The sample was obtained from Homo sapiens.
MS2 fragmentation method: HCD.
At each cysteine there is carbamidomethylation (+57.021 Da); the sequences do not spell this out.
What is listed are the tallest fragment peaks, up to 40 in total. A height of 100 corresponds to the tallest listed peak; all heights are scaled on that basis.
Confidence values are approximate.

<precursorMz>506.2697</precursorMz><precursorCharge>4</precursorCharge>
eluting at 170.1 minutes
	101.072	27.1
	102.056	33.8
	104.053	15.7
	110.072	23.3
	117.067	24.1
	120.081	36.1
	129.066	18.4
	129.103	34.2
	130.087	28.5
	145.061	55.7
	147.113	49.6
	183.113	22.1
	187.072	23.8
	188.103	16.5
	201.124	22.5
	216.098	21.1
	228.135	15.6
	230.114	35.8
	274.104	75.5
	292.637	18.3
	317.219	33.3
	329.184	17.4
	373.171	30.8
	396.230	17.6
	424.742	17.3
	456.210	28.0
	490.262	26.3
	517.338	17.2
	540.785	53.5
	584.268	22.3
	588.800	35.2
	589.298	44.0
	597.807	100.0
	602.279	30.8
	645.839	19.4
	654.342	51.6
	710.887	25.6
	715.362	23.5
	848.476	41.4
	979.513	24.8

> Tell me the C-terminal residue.
Lysine, i.e. K.

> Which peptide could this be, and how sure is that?
#1 SGEVTQLLNTMGHHTVGLK	99%

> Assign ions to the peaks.
147.113 -> y1, 317.219 -> y3, 517.338 -> y5, 396.230 -> y7^2, 848.476 -> y8, 424.742 -> y8^2, 979.513 -> y9, 490.262 -> y9^2, 540.785 -> y10^2, 597.807 -> y11^2, 710.887 -> y13^2, 145.061 -> b2, 274.104 -> b3, 373.171 -> b4, 602.279 -> b6, 715.362 -> b7, 129.103 -> y1-H2O, 130.087 -> y1-NH3, 588.800 -> y11-H2O^2, 589.298 -> y11-NH3^2, 645.839 -> y12-NH3^2, 456.210 -> b5-H2O, 584.268 -> b6-H2O, 117.067 -> a2, 183.113 -> internal VT-H2O, 187.072 -> internal GE, 188.103 -> internal NT-CO, 201.124 -> internal VT, 216.098 -> internal NT, 228.135 -> internal LN, 230.114 -> internal TQ, 329.184 -> internal VTQ, 101.072 -> immonium Q, 102.056 -> immonium E, 104.053 -> immonium M, 110.072 -> immonium H

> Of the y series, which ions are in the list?
y1, y3, y5, y7, y8, y9, y10, y11 and y13.

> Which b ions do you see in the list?
b2, b3, b4, b6 and b7.